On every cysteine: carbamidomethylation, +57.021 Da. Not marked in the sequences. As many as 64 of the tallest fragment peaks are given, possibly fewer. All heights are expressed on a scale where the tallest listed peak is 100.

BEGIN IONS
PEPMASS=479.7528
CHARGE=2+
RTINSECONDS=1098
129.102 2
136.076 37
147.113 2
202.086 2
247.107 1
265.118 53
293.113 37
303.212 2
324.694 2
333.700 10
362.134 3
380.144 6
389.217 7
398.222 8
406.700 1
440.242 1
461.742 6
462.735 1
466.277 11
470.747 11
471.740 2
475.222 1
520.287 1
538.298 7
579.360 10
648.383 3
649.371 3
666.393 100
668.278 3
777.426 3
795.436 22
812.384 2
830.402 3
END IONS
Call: YESLYRK
Reliability: almost certain, 99%
Elemental formula: C44H67N11O13
Calculated monoisotopic mass: 957.4920 Da
Precursor mass error: -1.0 ppm
Order not fixed by the main ion series: none
Peak labels:
- 666.393: y5
- 265.118: a2
- 136.076: imm. Y
- 293.113: b2
- 795.436: y6
- 466.277: y3
- 470.747: p-H2O++
- 579.360: y4
- 333.700: y5++
- 398.222: y6++
- 389.217: y6-H2O++
- 380.144: b3
- 648.383: y5-H2O
- 777.426: y6-H2O
- 362.134: b3-H2O
- 649.371: y5-NH3
- 324.694: y5-H2O++
- 129.102: y1-H2O
- 303.212: y2
- 147.113: y1
- 475.222: b4-H2O
- 520.287: int(SLYR)
- 406.700: b6++

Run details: The sample: run type: standard. The fragmentation method was HCD. Sample: chemically synthesised peptides.